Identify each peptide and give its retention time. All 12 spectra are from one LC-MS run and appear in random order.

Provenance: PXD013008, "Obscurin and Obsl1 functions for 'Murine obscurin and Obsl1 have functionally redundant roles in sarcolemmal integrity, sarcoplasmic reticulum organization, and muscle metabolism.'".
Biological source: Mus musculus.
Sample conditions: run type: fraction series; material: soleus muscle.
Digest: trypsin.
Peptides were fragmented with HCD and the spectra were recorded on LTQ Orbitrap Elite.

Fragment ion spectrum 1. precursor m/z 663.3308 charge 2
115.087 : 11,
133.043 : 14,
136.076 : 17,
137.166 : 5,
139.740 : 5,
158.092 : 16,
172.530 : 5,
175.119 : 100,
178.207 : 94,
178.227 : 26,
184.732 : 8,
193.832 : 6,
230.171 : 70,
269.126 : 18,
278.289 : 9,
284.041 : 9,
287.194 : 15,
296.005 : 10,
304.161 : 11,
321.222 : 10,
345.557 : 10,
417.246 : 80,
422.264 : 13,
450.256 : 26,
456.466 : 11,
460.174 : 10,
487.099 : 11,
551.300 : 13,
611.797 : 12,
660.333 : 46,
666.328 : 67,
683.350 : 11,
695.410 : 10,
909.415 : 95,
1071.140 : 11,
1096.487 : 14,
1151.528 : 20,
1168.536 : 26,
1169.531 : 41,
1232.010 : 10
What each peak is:
175.12 y1 +R
304.16 y2 +E
417.25 y3 +L
660.33 y5 +QD
287.19 b1 +(tmt)-G
450.26 b2 +Y
551.30 b3 +T
666.33 b4 +D
909.42 b6 +QD
1151.53 b8 +LE
158.09 y1-NH3
422.26 a2
136.08 immonium Y
230.17 intact tag
Candidate: (tmt)-GYTDQDLER (very strong, 99%)
Eluted at 20.0 min

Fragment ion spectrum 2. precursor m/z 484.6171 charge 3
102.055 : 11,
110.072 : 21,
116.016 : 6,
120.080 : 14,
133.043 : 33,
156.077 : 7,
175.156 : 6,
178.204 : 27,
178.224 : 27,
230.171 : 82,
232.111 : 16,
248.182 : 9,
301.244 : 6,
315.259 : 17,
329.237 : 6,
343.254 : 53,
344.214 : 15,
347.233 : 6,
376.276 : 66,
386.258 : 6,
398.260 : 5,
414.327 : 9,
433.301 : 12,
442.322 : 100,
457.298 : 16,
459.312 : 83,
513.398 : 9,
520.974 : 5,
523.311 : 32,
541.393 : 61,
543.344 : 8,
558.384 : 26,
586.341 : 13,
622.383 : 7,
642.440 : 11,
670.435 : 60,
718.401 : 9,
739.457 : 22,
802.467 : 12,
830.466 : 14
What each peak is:
376.28 y1 +K(tmt)
523.31 y2 +M(ox)
622.38 y3 +V
343.25 b1 +(tmt)-L
442.32 b2 +V
541.39 b3 +V
670.44 b4 +E
830.47 b5 +C(cam)
459.31 y2-CH4SO
558.38 y3-CH4SO
315.26 a1
414.33 a2
513.40 a3
642.44 a4
802.47 a5
102.06 immonium E
133.04 immonium C(cam)
230.17 intact tag
Candidate: (tmt)-LVVEC(cam)VM(ox)K(tmt) (very strong, 99%)
Eluted at 46.5 min

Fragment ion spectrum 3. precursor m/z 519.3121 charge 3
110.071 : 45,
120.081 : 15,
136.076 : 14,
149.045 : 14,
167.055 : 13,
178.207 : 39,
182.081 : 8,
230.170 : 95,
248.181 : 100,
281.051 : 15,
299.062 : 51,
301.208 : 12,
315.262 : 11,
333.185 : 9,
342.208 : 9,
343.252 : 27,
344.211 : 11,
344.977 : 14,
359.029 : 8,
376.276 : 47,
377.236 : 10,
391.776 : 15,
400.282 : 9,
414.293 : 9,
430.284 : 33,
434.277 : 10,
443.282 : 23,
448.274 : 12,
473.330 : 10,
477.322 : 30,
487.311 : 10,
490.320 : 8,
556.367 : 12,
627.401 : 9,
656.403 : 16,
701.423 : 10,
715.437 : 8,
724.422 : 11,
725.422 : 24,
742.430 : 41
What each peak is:
376.28 y1 +K(tmt)
477.32 y2 +T
701.42 y4 +SH
344.21 b1 +(tmt)-N
443.28 b2 +V
556.37 b3 +L
627.40 b4 +A
742.43 b5 +D
342.21 y4-H2O^2
724.42 b5-H2O
110.07 immonium H
230.17 intact tag
Candidate: (tmt)-NVLADLSHTK(tmt) (very strong, 99%)
Eluted at 43.2 min

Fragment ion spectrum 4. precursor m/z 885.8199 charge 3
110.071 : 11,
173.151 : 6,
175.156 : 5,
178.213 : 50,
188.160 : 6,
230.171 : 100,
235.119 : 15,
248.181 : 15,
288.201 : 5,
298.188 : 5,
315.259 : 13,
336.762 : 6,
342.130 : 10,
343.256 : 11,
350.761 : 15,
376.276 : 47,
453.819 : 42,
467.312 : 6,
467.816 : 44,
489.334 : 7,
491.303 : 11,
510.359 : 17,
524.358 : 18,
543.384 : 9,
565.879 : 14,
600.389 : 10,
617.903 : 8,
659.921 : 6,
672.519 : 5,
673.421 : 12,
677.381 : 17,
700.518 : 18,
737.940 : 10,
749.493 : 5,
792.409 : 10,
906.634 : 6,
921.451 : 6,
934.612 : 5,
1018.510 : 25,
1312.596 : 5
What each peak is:
376.28 y1 +K(tmt)
491.30 y2 +D
677.38 y3 +W
792.41 y4 +D
921.45 y5 +E
1018.51 y6 +P
343.26 b1 +(tmt)-I
700.52 b2 +K(tmt)
350.76 b2^2
934.61 b4 +PH
467.82 b4^2
524.36 b5^2 +L
315.26 a1
672.52 a2
906.63 a4
235.12 PH internal
342.13 PED internal
110.07 immonium H
230.17 intact tag
Candidate: (tmt)-IK(tmt)PHLM(ox)SQEVPEDWDK(tmt) (very strong, 99%)
Eluted at 44.2 min

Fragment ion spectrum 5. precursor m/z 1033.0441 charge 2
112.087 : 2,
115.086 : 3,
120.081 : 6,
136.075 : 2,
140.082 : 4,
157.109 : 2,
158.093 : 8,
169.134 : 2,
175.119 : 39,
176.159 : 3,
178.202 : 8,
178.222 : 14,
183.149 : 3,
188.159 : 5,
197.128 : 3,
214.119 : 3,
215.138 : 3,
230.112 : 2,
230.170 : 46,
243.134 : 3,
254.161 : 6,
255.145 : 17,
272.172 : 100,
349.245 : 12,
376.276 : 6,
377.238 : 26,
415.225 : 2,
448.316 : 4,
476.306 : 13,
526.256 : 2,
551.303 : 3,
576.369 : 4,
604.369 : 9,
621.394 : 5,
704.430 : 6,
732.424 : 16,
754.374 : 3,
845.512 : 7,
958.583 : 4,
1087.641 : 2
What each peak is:
175.12 y1 +R
272.17 y2 +P
377.24 b1 +(tmt)-F
476.31 b2 +V
604.37 b3 +Q
732.42 b4 +Q
845.51 b5 +L
958.58 b6 +L
1087.64 b7 +E
157.11 y1-H2O
158.09 y1-NH3
254.16 y2-H2O
255.15 y2-NH3
349.25 a1
448.32 a2
576.37 a3
704.43 a4
215.14 LE-CO internal
243.13 LE internal
112.09 immonium R-NH3
120.08 immonium F
230.17 intact tag
Candidate: (tmt)-FVQQLLELFDSEDPR (very strong, 99%)
Eluted at 82.8 min

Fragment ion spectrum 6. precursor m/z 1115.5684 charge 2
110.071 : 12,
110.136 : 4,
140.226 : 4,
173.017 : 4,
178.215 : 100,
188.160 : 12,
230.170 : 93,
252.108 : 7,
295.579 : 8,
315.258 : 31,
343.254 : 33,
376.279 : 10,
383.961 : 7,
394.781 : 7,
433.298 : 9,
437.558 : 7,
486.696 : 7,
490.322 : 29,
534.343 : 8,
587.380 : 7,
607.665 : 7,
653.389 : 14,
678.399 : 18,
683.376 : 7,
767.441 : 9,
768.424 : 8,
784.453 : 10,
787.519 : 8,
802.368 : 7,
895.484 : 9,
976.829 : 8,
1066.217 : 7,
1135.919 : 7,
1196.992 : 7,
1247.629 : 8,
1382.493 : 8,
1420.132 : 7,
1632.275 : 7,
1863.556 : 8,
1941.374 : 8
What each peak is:
376.28 y1 +K(tmt)
433.30 y2 +G
534.34 y3 +T
678.40 y5 +GS
343.25 b1 +(tmt)-I
490.32 b2 +F
653.39 b3 +Y
767.44 b4 +N
895.48 b5 +Q
315.26 a1
110.07 immonium H
230.17 intact tag
Candidate: (tmt)-IFYNQQNHYDGSTGK(tmt) (very strong, 99%)
Eluted at 34.8 min

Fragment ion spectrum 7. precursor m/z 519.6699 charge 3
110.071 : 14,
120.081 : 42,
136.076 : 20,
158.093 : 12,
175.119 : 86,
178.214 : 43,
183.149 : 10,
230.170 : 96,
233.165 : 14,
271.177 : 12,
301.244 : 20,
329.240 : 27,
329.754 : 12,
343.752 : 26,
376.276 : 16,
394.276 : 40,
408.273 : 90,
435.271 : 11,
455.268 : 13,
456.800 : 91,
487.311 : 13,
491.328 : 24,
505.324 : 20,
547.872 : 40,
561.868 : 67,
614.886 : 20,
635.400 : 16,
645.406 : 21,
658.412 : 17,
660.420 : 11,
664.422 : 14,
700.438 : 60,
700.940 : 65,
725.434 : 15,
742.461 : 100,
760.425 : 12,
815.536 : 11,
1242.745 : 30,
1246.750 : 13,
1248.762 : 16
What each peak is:
175.12 y1 +R
435.27 y3 +FI
645.41 y5 +PI
742.46 y6 +P
614.89 y8^2 +K(tmt)E
329.24 b1 +(tmt)-V
343.75 b2^2 +K(tmt)
815.54 b3 +E
408.27 b3^2
456.80 b4^2 +P
505.32 b5^2 +P
561.87 b6^2 +I
635.40 b7^2 +F
158.09 y1-NH3
271.18 y2-NH3
725.43 y6-NH3
301.24 a1
455.27 PPIF internal
487.31 K(tmt)E internal
120.08 immonium F
230.17 intact tag
Candidate: (tmt)-VK(tmt)EPPIFIR (very strong, 99%)
Eluted at 48.6 min

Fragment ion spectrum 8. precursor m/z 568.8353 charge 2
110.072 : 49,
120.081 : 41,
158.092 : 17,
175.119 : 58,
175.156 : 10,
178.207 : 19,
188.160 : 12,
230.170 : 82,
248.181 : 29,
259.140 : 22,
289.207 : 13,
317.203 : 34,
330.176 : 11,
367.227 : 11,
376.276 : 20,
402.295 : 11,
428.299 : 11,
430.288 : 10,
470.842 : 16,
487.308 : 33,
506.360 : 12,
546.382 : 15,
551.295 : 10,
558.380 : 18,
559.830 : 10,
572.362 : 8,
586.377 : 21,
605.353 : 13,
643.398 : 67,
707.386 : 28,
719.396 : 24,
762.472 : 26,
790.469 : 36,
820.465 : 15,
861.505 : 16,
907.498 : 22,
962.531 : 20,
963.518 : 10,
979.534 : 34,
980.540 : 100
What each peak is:
175.12 y1 +R
551.30 y5
707.39 y7 +GV
820.47 y8 +L
317.20 b1 +(tmt)-S
430.29 b2 +L
487.31 b3 +G
586.38 b4 +V
643.40 b5 +G
790.47 b6 +F
861.51 b7 +A
158.09 y1-NH3
259.14 y2-NH3
330.18 y3-NH3
289.21 a1
402.30 a2
558.38 a4
762.47 a6
559.83 p-H2O^2
120.08 immonium F
230.17 intact tag
Candidate: (tmt)-SLGVGFATR (very strong, 99%)
Eluted at 36.0 min

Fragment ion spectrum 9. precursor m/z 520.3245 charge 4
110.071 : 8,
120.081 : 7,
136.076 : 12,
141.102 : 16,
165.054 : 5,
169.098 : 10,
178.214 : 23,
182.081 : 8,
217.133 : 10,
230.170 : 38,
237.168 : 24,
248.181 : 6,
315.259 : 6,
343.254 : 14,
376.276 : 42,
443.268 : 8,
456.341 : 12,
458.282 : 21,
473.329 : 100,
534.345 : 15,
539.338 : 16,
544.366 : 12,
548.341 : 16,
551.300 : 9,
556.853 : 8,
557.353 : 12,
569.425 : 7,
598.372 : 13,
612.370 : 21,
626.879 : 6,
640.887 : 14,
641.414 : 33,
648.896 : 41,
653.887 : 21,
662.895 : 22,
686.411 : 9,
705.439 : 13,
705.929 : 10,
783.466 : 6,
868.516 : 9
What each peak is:
376.28 y1 +K(tmt)
473.33 y2 +P
237.17 y2^2
544.37 y3 +A
641.41 y4 +P
868.52 y14^2
343.25 b1 +(tmt)-L
458.28 b2 +D
557.35 b3 +V
443.27 b6^2 +TAR
548.34 b8^2 +PI
612.37 b9^2 +Q
662.90 b10^2 +T
539.34 b3-H2O
653.89 b10-H2O^2
315.26 a1
141.10 PA-CO internal
169.10 PA internal
230.17 intact tag
Candidate: (tmt)-LDVTARPIQTLPAPK(tmt) (very strong, 99%)
Eluted at 51.5 min

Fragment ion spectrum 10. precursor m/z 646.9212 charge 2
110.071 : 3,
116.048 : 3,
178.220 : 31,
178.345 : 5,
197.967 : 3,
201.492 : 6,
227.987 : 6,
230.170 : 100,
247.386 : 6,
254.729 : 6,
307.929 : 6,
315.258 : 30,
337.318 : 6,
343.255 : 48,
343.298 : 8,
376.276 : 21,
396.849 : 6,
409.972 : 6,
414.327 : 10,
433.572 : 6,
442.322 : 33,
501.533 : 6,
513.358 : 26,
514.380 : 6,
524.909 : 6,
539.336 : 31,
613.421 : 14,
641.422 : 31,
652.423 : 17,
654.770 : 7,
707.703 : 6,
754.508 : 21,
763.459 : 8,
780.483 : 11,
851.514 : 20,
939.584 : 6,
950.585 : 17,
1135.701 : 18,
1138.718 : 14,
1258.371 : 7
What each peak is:
376.28 y1 +K(tmt)
539.34 y2 +Y
652.42 y3 +L
780.48 y4 +Q
851.51 y5 +A
950.59 y6 +V
343.26 b1 +(tmt)-L
442.32 b2 +V
513.36 b3 +A
641.42 b4 +Q
754.51 b5 +L
763.46 y4-NH3
315.26 a1
414.33 a2
613.42 a4
230.17 intact tag
Candidate: (tmt)-LVAQLYK(tmt) (very strong, 99%)
Eluted at 49.2 min

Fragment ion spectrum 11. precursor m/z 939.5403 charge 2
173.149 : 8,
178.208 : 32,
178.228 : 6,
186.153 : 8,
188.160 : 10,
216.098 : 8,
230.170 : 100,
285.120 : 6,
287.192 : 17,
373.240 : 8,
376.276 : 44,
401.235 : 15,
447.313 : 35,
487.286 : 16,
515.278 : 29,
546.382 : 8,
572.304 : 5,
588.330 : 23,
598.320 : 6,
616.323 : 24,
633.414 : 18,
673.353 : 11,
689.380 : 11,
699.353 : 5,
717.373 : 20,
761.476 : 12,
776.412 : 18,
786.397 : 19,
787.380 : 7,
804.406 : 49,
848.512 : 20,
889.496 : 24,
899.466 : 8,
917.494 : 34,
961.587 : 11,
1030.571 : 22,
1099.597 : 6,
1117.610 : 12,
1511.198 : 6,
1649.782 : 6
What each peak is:
376.28 y1 +K(tmt)
447.31 y2 +A
546.38 y3 +V
633.41 y4 +S
761.48 y5 +Q
848.51 y6 +S
961.59 y7 +L
287.19 b1 +(tmt)-G
401.24 b2 +N
515.28 b3 +N
616.32 b4 +T
717.37 b5 +T
804.41 b6 +S
917.49 b7 +L
1030.57 b8 +L
1117.61 b9 +S
598.32 b4-H2O
786.40 b6-H2O
787.38 b6-NH3
1099.60 b9-H2O
373.24 a2
487.29 a3
588.33 a4
689.38 a5
776.41 a6
889.50 a7
216.10 NT internal
230.17 intact tag
Candidate: (tmt)-GNNTTSLLSQSVAK(tmt) (very strong, 99%)
Eluted at 39.4 min

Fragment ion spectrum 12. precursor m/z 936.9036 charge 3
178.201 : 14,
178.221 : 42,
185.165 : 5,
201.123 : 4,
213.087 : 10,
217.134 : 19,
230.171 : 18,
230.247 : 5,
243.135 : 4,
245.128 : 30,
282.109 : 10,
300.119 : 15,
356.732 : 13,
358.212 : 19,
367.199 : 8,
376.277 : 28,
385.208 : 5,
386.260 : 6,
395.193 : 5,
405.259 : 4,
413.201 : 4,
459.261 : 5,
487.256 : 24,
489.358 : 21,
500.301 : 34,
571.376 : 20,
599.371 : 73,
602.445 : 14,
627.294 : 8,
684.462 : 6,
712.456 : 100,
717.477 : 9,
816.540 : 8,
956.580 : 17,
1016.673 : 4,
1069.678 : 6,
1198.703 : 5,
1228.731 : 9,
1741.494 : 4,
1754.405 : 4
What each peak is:
376.28 y1 +K(tmt)
489.36 y2 +L
602.45 y3 +I
717.48 y4 +D
816.54 y5 +V
1228.73 y9
386.26 b2 +(tmt)-GV
500.30 b3 +N
599.37 b4 +V
712.46 b5 +I
956.58 b7 +PF
1069.68 b8 +L
1198.70 b9 +E
571.38 a4
684.46 a5
201.12 SI internal
213.09 PD internal
217.13 PF-CO internal
243.14 LE internal
245.13 PF internal
282.11 PDS-H2O internal
300.12 PDS internal
358.21 IPF internal
413.20 LPDS internal
487.26 PFLE internal
627.29 PDSIVD internal
230.17 intact tag
Candidate: (tmt)-GVNVIPFLEVIGLPDSIVDILK(tmt) (very strong, 99%)
Eluted at 83.3 min